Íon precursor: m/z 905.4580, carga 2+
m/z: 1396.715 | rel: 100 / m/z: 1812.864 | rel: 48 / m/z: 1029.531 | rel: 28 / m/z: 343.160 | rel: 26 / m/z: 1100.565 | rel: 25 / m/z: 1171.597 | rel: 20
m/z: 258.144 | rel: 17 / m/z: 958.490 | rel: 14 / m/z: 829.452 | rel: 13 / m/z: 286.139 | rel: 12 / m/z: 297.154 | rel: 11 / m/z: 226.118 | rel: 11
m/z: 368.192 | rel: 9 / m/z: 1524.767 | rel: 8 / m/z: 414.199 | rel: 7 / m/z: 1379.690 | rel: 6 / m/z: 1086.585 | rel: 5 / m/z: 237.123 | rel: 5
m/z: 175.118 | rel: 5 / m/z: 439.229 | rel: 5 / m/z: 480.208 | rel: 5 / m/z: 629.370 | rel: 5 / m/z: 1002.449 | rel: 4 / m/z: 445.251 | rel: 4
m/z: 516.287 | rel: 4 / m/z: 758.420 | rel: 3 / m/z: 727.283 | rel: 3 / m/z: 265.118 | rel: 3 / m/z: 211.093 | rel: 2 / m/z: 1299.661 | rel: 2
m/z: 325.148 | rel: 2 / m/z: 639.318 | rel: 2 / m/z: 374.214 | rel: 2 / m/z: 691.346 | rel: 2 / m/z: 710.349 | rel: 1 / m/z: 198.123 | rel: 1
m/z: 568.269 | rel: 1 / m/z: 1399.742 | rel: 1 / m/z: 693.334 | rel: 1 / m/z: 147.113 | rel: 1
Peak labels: 175.118 y1+ +R | 374.214 y3+ +AQ | 445.251 y4+ +A | 516.287 y5+ +A | 629.370 y6+ +L | 758.420 y7+ +E | 829.452 y8+ +A | 958.490 y9+ +E | 1029.531 y10+ +A | 1100.565 y11+ +A | 1171.597 y12+ +A | 1299.661 y13+ +Q | 1396.715 y14+ +P | 1524.767 y16+ +GA | 286.139 b2+ +[Carbamidomethyl]-DL | 343.160 b3+ +G | 414.199 b4+ +A | 710.349 b7+ +PQA | 1379.690 y14-NH3+ | 325.148 b3-H2O+ | 258.144 a2+ | 198.123 internal PQ-CO | 226.118 internal PQ | 297.154 internal APQ | 368.192 internal APQA | 439.229 internal PQAAA | 568.269 internal PQAAAE
ID: [Carbamidomethyl]-DLGAPQAAAEAELAAAQR, 70%
Observed mass: 1808.901 Da

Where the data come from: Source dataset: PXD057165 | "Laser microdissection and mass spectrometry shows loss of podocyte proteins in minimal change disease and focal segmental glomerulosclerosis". This sample is of Homo sapiens origin. Conditions of this sample: material: kidney glomeruli (laser-microdissected, FFPE biopsy); clinical group: control (time zero kidney transplant). Cleavage enzyme: trypsin. The instrument used was Q Exactive.